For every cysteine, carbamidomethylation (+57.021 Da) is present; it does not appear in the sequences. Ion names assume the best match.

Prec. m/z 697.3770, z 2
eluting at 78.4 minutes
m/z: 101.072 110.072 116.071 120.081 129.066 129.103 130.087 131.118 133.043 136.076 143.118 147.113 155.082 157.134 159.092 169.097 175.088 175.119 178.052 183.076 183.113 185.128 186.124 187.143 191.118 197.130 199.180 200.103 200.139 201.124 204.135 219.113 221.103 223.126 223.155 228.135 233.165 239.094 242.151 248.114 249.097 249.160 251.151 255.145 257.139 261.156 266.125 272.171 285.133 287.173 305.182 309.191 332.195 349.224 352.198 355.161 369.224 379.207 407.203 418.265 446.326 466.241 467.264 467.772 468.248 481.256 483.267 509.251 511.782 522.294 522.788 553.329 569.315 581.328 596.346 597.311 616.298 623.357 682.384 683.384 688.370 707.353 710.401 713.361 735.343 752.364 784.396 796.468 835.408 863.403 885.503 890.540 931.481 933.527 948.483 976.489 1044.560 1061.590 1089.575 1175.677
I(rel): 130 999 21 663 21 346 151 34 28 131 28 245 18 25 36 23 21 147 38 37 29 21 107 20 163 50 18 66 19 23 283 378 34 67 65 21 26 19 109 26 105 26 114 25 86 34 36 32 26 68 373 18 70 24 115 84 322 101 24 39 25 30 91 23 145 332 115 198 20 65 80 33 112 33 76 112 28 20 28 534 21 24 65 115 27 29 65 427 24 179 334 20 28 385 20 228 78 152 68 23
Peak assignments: y1 at 175.119; y2 at 272.171; y3 at 369.224; y4 at 483.267; y5 at 596.346; y6 at 683.384; y7 at 796.468; y8 at 933.527; y8(2+) at 467.264; y9 at 1061.590; y11(2+) at 623.357; b2 at 219.113; b3 at 332.195; b5 at 597.311; b6 at 710.401; y2-17 at 255.145; y3-17 at 352.198; y4-17 at 466.241; y9-17 at 1044.560; y9-18(2+) at 522.294; y9-17(2+) at 522.788; a2 at 191.118; a5 at 569.315; prec-17(2+) at 688.370; internal AI-28 at 157.134; internal IS-18 at 183.113; internal AI at 185.128; internal LN-28 at 200.139; internal IS at 201.124; internal HI-28 at 223.155; internal LN at 228.135; internal IQ at 242.151; internal HI at 251.151; internal QH at 266.125; internal IQH at 379.207; Imm-Q at 101.072; Imm-H at 110.072; Imm-F at 120.081
Matches:
#1 FAIQHISLNPPR as its M+1 isotope - fairly confident
Modifications: none; Matched intensity: 55%; Source protein: Eosinophil cationic protein (RNASE3, P12724); Protein positions: 38-49; Species: Homo sapiens; Measured neutral mass: 1392.739 Da (M+1 peak)

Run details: In terms of species, the sample is from Homo sapiens. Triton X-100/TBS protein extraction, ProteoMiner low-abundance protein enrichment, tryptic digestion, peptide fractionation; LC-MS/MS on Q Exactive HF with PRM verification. Sample details: material: colon tissue; method: LC-MS/MS, Q Exactive HF. The spectra were recorded with HCD fragmentation.